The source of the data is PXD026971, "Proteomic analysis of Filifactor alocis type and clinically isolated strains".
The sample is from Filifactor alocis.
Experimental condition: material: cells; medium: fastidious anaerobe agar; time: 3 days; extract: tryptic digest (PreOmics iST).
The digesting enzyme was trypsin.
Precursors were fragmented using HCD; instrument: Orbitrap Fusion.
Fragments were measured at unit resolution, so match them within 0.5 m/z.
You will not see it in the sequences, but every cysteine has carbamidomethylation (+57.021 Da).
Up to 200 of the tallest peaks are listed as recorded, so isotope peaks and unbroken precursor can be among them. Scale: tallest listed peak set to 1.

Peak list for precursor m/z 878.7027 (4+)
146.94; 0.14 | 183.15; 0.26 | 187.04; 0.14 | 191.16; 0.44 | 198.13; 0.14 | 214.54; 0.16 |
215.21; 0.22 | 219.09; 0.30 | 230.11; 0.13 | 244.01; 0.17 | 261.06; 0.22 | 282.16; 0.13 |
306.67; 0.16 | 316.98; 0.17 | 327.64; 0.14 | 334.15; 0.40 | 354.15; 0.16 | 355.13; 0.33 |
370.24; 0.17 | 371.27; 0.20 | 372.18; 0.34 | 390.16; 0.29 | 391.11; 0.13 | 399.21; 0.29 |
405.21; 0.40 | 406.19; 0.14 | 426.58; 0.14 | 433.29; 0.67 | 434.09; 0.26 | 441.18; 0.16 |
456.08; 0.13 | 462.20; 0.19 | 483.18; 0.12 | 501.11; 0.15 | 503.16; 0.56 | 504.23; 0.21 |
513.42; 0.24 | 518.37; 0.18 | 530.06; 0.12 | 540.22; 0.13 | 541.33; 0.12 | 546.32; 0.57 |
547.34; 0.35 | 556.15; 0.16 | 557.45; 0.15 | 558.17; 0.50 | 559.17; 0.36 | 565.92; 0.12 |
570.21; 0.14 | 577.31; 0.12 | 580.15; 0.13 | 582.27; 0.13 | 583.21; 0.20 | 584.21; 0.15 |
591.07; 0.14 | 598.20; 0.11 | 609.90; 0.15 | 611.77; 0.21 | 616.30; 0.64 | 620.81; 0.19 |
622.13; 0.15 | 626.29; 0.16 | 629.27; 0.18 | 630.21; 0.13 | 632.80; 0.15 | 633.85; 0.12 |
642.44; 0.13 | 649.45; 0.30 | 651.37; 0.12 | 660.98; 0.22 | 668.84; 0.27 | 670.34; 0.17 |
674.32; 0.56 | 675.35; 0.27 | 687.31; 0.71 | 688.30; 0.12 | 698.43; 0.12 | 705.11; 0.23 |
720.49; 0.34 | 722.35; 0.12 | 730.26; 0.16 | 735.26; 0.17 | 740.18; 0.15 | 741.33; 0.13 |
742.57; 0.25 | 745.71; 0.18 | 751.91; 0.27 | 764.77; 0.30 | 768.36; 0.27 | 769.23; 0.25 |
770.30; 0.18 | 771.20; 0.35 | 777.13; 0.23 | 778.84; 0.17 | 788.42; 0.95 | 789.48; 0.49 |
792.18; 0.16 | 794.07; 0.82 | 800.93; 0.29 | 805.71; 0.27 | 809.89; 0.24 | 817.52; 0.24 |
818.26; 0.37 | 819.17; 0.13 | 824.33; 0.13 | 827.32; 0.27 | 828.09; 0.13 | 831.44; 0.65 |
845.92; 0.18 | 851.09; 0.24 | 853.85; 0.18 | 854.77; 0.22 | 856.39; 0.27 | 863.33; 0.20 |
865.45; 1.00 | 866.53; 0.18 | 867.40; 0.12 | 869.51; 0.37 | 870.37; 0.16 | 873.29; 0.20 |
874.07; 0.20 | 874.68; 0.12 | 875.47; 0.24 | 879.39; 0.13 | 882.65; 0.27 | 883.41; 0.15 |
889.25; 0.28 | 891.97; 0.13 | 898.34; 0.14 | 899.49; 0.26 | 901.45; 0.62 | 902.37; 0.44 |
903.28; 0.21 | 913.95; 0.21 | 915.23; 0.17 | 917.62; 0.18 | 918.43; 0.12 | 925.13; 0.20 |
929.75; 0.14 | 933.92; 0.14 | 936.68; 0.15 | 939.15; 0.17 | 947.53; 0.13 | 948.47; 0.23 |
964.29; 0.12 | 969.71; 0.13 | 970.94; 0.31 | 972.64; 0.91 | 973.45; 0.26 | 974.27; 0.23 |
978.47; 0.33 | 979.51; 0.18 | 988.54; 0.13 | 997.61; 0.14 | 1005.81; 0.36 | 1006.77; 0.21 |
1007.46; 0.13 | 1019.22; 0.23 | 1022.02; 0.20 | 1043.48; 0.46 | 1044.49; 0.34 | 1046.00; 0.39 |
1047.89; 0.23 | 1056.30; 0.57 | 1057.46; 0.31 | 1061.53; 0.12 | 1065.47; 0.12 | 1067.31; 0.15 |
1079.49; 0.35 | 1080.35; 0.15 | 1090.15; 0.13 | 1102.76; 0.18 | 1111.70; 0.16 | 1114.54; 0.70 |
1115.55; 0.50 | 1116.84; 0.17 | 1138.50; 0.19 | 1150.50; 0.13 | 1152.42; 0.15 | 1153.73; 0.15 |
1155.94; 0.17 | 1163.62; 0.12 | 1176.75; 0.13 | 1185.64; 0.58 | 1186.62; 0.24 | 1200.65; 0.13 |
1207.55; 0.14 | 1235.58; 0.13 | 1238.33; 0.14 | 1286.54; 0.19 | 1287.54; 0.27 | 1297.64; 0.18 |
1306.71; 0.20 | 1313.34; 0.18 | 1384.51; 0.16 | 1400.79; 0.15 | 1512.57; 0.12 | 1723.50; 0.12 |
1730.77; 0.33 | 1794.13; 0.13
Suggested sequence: FADVLQPGNHGTTYGGNPIATNTAAAALTAIIENK
Match confidence: secure, 99%
Monoisotopic mass: 3510.7743 Da
Precursor error: +2.1 ppm
Matched intensity: 35%
Cleavages seen: 24 of 34
Protein: Acetylornithine aminotransferase (argD, D6GTY0)
Location: 274-308
Species: Filifactor alocis
Order taken from the database: F1-A2, G8-H10, G11-N17, A20-T21
Marked peaks: b17++ (865.45); y7+ (788.42); y9+ (972.64); y6+ (687.31); y11+ (1114.54); b4+ (433.29); y5+ (616.30); y8+ (901.45); y12+ (1185.64); b21++ (1056.30); b5+ (546.32); b6+ (674.32); y4+ (503.16); y11+ 13C (1115.55); y7+ 13C (789.48); y10+ (1043.48); y8+ 13C (902.37); a2+ (191.16); b3+ (334.15); b20++ or y21++ (1005.81); b7+ (771.20); b10+ (1079.49); y10+ 13C (1044.49); b19++ (970.94); b2+ (219.09); y3+ (390.16); b6+ 13C (675.35); y9+ 13C (973.45); b4+ 13C (434.09); y12+ 13C (1186.62); y2+ (261.06); b18++ (913.95); y4+ 13C (504.23); y13+ (1286.54); b10+ 13C (1080.35); y14+ (1400.79); y1+ (146.94); y18++ (891.97); y6+ 13C (688.30)